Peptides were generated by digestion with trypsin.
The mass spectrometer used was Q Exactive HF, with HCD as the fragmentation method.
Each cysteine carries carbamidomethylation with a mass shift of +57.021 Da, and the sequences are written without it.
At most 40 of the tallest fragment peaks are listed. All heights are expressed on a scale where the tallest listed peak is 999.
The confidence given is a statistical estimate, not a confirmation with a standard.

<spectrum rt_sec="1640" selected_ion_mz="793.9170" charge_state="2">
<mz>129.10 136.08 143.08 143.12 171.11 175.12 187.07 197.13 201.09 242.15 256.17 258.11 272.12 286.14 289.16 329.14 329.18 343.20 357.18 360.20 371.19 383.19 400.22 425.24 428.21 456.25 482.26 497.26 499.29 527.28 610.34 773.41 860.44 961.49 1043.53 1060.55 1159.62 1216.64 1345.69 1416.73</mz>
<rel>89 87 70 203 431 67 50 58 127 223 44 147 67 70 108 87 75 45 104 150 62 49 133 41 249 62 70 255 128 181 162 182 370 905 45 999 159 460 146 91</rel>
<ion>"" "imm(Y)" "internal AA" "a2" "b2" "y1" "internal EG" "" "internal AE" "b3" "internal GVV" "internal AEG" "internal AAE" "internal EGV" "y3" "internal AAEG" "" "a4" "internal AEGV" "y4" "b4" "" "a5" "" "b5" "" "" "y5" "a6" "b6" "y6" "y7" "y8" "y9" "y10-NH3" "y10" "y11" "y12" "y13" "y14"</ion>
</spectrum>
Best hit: VAAEGVVTSYIHAGGR
Chance of being right: 0.99
PTMs: none
Calculated monoisotopic mass: 1585.8213 Da
Backbone bonds with an ion: 13 of 15